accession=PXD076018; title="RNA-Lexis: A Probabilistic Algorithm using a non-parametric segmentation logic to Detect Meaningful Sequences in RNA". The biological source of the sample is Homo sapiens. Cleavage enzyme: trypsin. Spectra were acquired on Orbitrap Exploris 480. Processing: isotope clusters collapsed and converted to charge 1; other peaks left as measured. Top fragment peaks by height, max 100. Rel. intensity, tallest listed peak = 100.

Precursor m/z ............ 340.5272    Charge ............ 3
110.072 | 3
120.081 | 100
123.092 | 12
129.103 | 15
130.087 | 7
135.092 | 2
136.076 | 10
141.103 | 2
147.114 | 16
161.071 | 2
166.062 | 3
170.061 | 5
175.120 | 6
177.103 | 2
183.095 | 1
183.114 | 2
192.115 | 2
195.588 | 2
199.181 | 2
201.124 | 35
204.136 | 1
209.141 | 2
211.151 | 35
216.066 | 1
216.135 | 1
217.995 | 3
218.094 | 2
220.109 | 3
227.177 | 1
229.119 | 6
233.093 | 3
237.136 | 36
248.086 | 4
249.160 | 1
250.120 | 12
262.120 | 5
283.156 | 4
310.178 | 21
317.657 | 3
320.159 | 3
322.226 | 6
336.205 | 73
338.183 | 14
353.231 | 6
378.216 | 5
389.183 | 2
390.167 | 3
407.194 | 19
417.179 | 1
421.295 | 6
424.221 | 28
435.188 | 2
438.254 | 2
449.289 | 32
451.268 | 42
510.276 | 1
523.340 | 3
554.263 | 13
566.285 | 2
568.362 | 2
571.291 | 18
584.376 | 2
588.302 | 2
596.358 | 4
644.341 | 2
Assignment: VHVIFNYK (very strong)
Chemical formula: C50H74N12O11; Calculated mass: 1018.5600 Da; Mass error: -0.2 ppm; Bond coverage: 6 of 7; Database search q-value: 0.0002; Organism: Homo sapiens; Order not fixed by the main ion series: V1-H2
Assignments: 110.072 (imm. H); 120.081 (imm. F); 129.103 (y1-18); 130.087 (y1-17); 136.076 (imm. Y); 147.114 (y1); 209.141 (a2); 237.136 (b2); 262.120 (FN internal); 310.178 (y2); 336.205 (b3); 407.194 (y3-17); 421.295 (a4); 424.221 (y3); 449.289 (b4); 554.263 (y4-17); 568.362 (a5); 571.291 (y4); 596.358 (b5)